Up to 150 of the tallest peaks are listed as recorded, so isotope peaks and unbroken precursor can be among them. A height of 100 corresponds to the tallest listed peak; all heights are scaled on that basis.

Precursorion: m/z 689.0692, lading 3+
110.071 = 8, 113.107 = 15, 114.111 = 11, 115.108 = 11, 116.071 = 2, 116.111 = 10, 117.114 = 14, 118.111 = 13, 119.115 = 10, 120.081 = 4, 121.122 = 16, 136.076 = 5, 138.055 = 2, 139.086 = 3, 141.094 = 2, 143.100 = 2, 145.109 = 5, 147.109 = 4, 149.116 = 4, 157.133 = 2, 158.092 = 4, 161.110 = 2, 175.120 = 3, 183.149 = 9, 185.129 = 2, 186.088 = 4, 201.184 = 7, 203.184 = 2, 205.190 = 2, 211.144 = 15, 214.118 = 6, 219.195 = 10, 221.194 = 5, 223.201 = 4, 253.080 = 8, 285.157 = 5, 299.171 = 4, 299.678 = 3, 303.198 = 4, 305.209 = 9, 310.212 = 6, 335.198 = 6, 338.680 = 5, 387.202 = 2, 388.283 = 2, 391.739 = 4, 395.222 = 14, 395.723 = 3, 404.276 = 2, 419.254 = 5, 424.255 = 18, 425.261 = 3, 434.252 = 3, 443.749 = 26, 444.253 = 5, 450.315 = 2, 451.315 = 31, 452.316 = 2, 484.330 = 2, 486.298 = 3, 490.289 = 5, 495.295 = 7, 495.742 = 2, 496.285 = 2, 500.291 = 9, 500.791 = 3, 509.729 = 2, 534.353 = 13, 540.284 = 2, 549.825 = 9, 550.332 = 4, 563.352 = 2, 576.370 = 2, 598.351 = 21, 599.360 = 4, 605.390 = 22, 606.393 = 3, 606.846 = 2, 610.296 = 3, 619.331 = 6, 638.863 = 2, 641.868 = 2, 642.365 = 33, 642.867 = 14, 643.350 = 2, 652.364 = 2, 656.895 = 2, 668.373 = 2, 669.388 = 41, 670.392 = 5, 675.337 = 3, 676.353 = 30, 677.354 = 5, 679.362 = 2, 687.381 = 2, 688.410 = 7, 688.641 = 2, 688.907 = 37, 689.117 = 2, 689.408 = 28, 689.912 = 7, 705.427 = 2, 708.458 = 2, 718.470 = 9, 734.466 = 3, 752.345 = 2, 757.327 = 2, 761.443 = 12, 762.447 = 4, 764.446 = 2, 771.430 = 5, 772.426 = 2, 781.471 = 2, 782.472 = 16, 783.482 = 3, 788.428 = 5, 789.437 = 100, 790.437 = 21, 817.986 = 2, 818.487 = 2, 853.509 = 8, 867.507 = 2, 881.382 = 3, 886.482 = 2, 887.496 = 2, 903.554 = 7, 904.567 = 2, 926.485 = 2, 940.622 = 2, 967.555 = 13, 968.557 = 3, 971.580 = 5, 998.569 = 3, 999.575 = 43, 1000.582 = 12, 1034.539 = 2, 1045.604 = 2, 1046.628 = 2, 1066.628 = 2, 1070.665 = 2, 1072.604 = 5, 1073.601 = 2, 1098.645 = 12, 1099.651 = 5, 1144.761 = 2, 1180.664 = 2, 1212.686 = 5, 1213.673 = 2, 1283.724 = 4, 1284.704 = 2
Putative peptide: [+304.2054]-NAEGLPLVNALAM[+15.9949]K[+304.2054] - very strong, 99%
Mods: an iTRAQ 8-plex tag on the N-terminus, oxidation on M13 and an iTRAQ 8-plex tag on K14
Elemental formula: C77[13C]14H157N23[15N]2O26S
Calculated monoisotopic mass: 2064.1863 Da
Precursor mass error: -0.2 ppm
Intensity explained: 63%
Organism: Phaeodactylum tricornutum
Identified fragments: [(113.107, "tag reporter"), (114.111, "tag reporter"), (115.108, "tag reporter"), (116.111, "tag reporter"), (117.114, "tag reporter"), (118.111, "tag reporter"), (119.115, "tag reporter"), (121.122, "tag reporter"), (157.133, "internal AL-CO"), (158.092, "internal NA-CO"), (183.149, "internal LP-CO"), (185.129, "internal AL"), (186.088, "internal NA"), (211.144, "internal LP"), (214.118, "internal VN"), (285.157, "internal VNA"), (299.171, "internal NAL"), (299.678, "y(2)(2+)"), (303.198, "y(3)-CH4SO(2+)"), (305.209, "cleaved tag"), (310.212, "internal PLV"), (335.198, "y(3)(2+)"), (391.739, "y(4)(2+)"), (419.254, "b(1)"), (424.255, "internal PLVN"), (425.261, "internal PLVN iso1"), (451.315, "y(1)"), (452.316, "y(1) iso1"), (490.289, "b(2)"), (534.353, "y(2)-CH4SO"), (598.351, "y(2)"), (599.360, "y(2) iso1"), (605.390, "y(3)-CH4SO"), (606.393, "y(3)-CH4SO iso1"), (619.331, "b(3)"), (652.364, "y(3)-NH3"), (669.388, "y(3)"), (670.392, "y(3) iso1"), (676.353, "b(4)"), (677.354, "b(4) iso1"), (718.470, "y(4)-CH4SO"), (761.443, "a(5)"), (762.447, "a(5) iso1"), (771.430, "b(5)-H2O"), (782.472, "y(4)"), (783.482, "y(4) iso1"), (789.437, "b(5)"), (790.437, "b(5) iso1"), (853.509, "y(5)"), (886.482, "b(6)"), (903.554, "y(6)-CH4SO"), (967.555, "y(6)"), (968.557, "y(6) iso1"), (971.580, "a(7)"), (999.575, "b(7)"), (1000.582, "b(7) iso1"), (1066.628, "y(7)"), (1098.645, "b(8)"), (1099.651, "b(8) iso1"), (1212.686, "b(9)"), (1283.724, "b(10)")]

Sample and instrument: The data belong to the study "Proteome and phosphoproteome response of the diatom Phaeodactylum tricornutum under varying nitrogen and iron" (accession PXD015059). Sampled organism(s): Phaeodactylum tricornutum. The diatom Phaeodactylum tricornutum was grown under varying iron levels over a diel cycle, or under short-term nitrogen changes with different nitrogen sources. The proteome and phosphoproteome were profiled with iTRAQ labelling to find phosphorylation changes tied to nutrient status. Recorded for this sample: material: cells. Enzyme: trypsin. The instrument used was LTQ Orbitrap Velos.